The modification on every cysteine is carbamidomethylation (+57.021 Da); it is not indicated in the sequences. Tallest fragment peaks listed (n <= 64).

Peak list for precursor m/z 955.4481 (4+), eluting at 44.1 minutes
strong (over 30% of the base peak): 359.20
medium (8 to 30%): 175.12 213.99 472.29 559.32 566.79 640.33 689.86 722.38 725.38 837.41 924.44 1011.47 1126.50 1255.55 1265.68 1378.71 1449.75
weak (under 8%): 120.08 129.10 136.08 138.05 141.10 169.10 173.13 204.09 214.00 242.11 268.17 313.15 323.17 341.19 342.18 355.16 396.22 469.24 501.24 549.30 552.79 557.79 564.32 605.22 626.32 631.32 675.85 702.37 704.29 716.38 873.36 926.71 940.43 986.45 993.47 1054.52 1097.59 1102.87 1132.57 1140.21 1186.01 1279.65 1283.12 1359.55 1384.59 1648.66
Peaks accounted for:
  120.08 immonium F
  136.08 immonium Y
  141.10 internal AP-CO
  169.10 internal AP
  175.12 y1
  242.11 internal PGS
  268.17 internal VAP
  313.15 internal APGS
  341.19 y3-H2O
  342.18 y3-NH3
  359.20 y3
  469.24 internal PGSVQ
  472.29 y4
  501.24 b9-H2O++
  557.79 b10-H2O++
  559.32 y5
  566.79 b10++
  631.32 b11-H2O++
  640.33 b11++
  689.86 b12++
  716.38 b6
  722.38 y6
  725.38 b13++
  837.41 y7
  924.44 y8
  993.47 y9-H2O
  1011.47 y9
  1126.50 y10
  1132.57 b10
  1255.55 y11
  1279.65 b11
  1378.71 b12
  1384.59 y12
  1449.75 b13
Putative peptide: KHVDHVESSLFVAPGSVQSSDDLEEDSSDYSIPSR - 0.90
Intensity explained: 75% | Bonds covered: 16 of 34 | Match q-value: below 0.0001 | Organism: Homo sapiens | Order not shown by the fragments: K1-V6, E7-L10, P14-L23, P33-S34

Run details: Digested with trypsin. Fragmentation used: HCD.